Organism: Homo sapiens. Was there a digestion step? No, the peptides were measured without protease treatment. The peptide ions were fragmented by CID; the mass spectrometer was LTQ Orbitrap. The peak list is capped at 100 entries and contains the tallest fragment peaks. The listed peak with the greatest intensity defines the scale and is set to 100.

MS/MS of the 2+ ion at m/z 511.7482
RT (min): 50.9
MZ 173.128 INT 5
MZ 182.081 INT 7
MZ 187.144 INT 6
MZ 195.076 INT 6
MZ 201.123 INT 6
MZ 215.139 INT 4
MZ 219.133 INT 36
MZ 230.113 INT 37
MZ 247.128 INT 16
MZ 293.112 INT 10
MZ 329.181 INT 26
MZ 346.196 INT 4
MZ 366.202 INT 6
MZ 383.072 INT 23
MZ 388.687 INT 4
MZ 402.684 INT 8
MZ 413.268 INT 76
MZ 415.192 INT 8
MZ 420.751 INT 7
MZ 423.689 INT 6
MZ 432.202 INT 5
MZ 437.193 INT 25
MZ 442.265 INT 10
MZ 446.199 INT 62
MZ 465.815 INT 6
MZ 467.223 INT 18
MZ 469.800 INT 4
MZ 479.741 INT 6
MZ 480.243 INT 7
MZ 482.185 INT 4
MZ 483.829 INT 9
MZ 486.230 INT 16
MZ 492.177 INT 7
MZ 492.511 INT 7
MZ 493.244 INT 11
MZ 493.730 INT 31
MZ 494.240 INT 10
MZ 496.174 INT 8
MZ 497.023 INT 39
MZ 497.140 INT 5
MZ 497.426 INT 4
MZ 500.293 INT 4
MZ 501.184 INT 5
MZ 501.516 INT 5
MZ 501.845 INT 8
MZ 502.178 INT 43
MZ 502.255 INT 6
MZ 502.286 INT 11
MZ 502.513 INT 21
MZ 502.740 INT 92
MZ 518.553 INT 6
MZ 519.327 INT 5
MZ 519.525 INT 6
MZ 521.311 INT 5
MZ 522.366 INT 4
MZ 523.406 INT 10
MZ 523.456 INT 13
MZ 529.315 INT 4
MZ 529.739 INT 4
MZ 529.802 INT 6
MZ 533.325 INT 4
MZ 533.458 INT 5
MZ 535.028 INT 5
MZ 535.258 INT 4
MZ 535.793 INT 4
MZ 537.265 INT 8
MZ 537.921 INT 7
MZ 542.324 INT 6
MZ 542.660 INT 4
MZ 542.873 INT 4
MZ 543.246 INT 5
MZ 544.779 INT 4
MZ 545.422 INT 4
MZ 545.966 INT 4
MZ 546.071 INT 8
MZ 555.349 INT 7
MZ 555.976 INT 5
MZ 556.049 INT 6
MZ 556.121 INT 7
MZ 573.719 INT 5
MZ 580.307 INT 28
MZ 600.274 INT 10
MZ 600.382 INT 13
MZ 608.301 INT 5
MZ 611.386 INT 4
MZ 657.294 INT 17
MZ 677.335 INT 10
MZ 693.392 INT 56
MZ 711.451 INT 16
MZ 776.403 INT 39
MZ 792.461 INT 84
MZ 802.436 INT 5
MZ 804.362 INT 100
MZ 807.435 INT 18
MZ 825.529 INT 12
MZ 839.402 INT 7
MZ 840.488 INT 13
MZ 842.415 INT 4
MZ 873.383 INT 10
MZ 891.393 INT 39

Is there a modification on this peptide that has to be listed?
Modifications to report: none.

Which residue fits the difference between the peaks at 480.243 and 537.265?
The observed gap, 57.022, agrees with the residue mass of glycine (G), 57.021.

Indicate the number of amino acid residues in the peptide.
Length: 10 residues.

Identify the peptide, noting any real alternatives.
#1 REEAGGGFSL (99%)

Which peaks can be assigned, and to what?
ion	m/z
y2-18	201.123
y2	219.133
y3	366.202
b8^2	402.684
b3	415.192
b9-18^2	437.193
b9^2	446.199
y5	480.243
b4	486.230
precursor-18^2	502.740
y6	537.265
b5	543.246
b6	600.274
y7	608.301
b7	657.294
b8	804.362
b9-18	873.383
b9	891.393

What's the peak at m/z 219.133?
m/z 219.133 is identified as y2, representing the last 2 residues (SL), charge 1+.

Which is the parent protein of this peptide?
Laminin subunit alpha-5 (LAMA5, O15230), residues 36 to 45.

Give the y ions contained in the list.
y2, y3, y5, y6 and y7.

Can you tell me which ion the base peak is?
That peak, m/z 804.362, is b8: the first 8 residues (REEAGGGF), charge 1+.